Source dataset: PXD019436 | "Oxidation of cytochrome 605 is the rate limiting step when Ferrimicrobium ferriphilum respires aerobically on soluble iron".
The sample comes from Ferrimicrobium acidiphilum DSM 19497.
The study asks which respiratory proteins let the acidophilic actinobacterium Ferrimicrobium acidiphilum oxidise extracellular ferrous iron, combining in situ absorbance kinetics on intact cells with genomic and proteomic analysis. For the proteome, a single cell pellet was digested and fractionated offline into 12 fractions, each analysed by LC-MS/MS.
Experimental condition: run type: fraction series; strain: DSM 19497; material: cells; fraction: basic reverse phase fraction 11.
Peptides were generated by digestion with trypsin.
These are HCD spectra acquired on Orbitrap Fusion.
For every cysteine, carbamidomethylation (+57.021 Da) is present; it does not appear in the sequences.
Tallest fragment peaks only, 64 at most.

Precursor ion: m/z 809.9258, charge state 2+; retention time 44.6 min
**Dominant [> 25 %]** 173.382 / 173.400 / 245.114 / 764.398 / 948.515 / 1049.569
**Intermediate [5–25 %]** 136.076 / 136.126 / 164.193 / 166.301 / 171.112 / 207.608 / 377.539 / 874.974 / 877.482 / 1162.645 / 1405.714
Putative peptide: LGGDNLTALAEFIER (prob. 90%)
Modifications: none; Formula: C71H115N19O24; Calculated monoisotopic mass: 1617.8362 Da; Precursor mass error: +0.5 ppm; Explained intensity: 42%; From protein: Gamma-glutamylputrescine oxidoreductase (puuB2, A0A0D8FXG9); Residues: 111-125; Taxon: Ferrimicrobium acidiphilum; Neutral mass: 1617.837 Da; Residues the ladder does not order: L1-G2, G3-N5, A10-R15
Ion assignments:
* 171.112 = b2
* 764.398 = y6
* 877.482 = y7
* 948.515 = y8
* 1049.569 = y9
* 1162.645 = y10